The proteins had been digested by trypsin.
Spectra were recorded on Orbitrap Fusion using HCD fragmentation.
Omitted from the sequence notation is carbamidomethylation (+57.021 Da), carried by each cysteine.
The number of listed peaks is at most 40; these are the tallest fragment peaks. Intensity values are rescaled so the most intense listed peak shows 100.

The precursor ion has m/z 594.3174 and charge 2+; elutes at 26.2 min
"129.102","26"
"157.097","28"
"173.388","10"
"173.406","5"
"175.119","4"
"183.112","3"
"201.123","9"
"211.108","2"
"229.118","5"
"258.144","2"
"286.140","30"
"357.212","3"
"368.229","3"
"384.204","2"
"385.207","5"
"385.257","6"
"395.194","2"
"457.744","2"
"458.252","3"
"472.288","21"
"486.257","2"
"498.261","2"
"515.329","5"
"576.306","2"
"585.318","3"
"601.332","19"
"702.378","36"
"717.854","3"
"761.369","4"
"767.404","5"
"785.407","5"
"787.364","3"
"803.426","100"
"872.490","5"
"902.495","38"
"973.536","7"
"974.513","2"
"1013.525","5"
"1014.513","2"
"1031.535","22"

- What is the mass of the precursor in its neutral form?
  1186.620 Da = 2 × (m/z − 1.00728).

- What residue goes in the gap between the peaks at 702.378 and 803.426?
  Here the gap is 101.048, a match for threonine (T) with its residue mass of 101.048.

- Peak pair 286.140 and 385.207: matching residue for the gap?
  Peak-to-peak difference 99.067; matches valine (V), residue mass 99.068.

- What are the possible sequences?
  GVEVTTESPLR (very strong)

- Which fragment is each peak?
  y7 803.426, y8 902.495, y6 702.378, b3 286.140, b2 157.097, a2 129.102, y9 1031.535, y4 472.288, y5 601.332, int(VT) 201.123, y3 385.257, b10 1013.525, int(VE) 229.118, b4 385.207, y7-H2O 785.407, y1 175.119, prec-H2O^2+ 585.318, y3-NH3 368.229, a4 357.212, int(VT-H2O) 183.112, b5 486.257, y9-NH3 1014.513, a3 258.144, int(VE-H2O) 211.108

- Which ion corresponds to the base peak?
  The ion observed at m/z 803.426 is y7. It represents the last 7 residues (TTESPLR), charge 1+.

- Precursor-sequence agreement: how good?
  A theoretical m/z of 594.3170 puts the error at +0.7 ppm.

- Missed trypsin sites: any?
  There are none.